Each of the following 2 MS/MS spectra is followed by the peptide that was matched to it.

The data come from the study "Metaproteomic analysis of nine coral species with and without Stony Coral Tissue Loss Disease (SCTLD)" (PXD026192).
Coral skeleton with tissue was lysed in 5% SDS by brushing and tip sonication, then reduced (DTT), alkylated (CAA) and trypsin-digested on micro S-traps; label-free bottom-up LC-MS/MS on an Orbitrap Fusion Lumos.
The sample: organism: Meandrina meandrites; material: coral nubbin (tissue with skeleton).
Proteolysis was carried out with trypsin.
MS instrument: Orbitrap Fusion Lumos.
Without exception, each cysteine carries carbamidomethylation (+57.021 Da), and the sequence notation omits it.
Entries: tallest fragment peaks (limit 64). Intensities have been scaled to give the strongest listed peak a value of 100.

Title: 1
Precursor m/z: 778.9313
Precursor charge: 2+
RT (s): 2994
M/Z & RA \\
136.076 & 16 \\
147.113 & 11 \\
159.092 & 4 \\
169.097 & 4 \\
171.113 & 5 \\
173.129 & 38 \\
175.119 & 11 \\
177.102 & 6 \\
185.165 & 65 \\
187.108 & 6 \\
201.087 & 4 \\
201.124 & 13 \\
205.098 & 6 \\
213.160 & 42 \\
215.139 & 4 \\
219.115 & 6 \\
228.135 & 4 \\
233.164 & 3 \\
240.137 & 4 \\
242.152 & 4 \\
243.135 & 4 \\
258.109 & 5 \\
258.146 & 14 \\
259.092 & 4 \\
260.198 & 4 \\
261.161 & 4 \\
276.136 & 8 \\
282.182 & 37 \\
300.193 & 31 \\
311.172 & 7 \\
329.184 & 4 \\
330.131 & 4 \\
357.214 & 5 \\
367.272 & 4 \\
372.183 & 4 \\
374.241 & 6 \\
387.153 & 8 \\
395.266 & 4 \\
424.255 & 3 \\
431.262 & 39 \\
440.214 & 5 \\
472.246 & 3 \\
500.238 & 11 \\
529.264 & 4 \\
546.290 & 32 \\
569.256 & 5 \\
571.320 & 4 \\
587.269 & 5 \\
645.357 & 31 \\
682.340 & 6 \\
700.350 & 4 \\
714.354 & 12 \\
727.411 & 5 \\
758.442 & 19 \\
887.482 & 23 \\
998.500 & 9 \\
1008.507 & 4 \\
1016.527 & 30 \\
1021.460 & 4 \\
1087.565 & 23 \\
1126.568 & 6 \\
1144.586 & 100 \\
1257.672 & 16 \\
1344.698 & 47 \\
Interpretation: LVSIGAEEIVDGNLK (prob. 0.99)
Peaks accounted for: 147.113 y1, 169.097 internal-VS-H2O, 171.113 internal-IG, 173.129 internal-SI-CO, 185.165 a2, 187.108 internal-VS, 201.087 internal-AE, 201.124 internal-SI, 213.160 b2, 215.139 internal-EI-CO, 228.135 internal-NL, 240.137 internal-SIG-H2O, 242.152 internal-IGA, 243.135 internal-EI, 258.109 internal-GAE, 258.146 internal-SIG, 259.092 internal-EE, 260.198 y2, 282.182 b3-H2O, 300.193 b3, 329.184 internal-SIGA, 330.131 internal-AEE, 357.214 y3-NH3, 374.241 y3, 387.153 internal-GAEE, 395.266 b4-H2O, 431.262 y4, 529.264 y5-NH3, 546.290 y5, 645.357 y6, 758.442 y7, 887.482 y8, 1016.527 y9, 1087.565 y10, 1126.568 y11-H2O, 1144.586 y11, 1257.672 y12, 1344.698 y13

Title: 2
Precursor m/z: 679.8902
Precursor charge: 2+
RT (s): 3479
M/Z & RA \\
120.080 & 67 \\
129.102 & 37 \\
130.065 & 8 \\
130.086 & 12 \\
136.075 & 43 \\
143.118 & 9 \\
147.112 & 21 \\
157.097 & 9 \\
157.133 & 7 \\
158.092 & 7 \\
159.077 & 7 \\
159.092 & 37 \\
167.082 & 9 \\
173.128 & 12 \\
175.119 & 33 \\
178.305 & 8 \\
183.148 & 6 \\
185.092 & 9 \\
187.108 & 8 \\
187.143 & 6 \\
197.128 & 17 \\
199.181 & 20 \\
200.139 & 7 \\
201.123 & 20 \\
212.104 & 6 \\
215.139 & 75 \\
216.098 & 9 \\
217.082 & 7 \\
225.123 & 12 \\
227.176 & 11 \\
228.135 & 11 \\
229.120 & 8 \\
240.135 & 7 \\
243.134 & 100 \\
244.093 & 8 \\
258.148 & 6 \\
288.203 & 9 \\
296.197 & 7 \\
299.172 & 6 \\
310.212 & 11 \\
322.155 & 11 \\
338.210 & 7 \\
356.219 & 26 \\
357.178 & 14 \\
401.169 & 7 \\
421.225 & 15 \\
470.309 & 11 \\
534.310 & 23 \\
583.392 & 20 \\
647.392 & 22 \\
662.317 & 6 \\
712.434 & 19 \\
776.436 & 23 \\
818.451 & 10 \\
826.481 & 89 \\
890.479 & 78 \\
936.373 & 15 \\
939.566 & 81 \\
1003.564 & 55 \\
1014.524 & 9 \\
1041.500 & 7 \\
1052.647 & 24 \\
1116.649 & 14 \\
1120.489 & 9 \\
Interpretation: ELIINEILVM(+15.99)R (prob. 0.99)
Peaks accounted for: 158.092 y1-NH3, 175.119 y1, 215.139 a2, 225.123 b2-H2O, 243.134 b2, 322.155 y2, 338.210 b3-H2O, 356.219 b3, 357.178 internal-INE, 421.225 y3, 470.309 y4-CH4SO, 534.310 y4, 583.392 y5-CH4SO, 647.392 y5, 712.434 y6-CH4SO, 776.436 y6, 826.481 y7-CH4SO, 890.479 y7, 939.566 y8-CH4SO, 1003.564 y8, 1052.647 y9-CH4SO, 1116.649 y9